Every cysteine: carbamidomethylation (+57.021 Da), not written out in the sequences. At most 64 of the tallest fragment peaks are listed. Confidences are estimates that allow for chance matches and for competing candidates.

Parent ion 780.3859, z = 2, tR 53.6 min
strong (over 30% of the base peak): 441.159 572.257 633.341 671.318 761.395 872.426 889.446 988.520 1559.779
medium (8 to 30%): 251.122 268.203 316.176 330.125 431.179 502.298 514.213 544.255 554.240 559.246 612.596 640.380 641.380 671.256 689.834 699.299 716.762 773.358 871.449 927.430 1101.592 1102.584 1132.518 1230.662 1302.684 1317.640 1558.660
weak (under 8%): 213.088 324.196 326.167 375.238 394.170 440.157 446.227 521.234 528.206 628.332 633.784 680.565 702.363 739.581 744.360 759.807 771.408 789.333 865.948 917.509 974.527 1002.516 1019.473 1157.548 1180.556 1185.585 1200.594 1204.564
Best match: EEAELVQQMGANIK
Reliability: 99%
Other contenders: none found
Modifications: none
Precursor mass error: -5.7 ppm
Matched intensity: 54%
Cleavages seen: 7 of 13
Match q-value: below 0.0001
Protein's organism: Bos taurus
Measured neutral mass: 1558.757 Da
Order taken from the database: E1-A3, G10-K14
Ions assigned: 330.125: b3; 441.159: b4-H2O; 502.298: y5; 544.255: a5; 554.240: b5-H2O; 572.257: b5; 633.341: y6; 671.318: b6; 744.360: y7-NH3; 761.395: y7; 872.426: y8-NH3; 889.446: y8; 927.430: b8; 988.520: y9; 1101.592: y10; 1230.662: y11

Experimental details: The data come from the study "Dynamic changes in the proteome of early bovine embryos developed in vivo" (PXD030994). This sample is of Bos taurus origin. Recorded for this sample: strain: Holstein (donor dams); material: pooled embryos; setting: developed in vivo; time: 8-12 cell stage. The digest was prepared with trypsin. Instrument of acquisition: timsTOF Pro.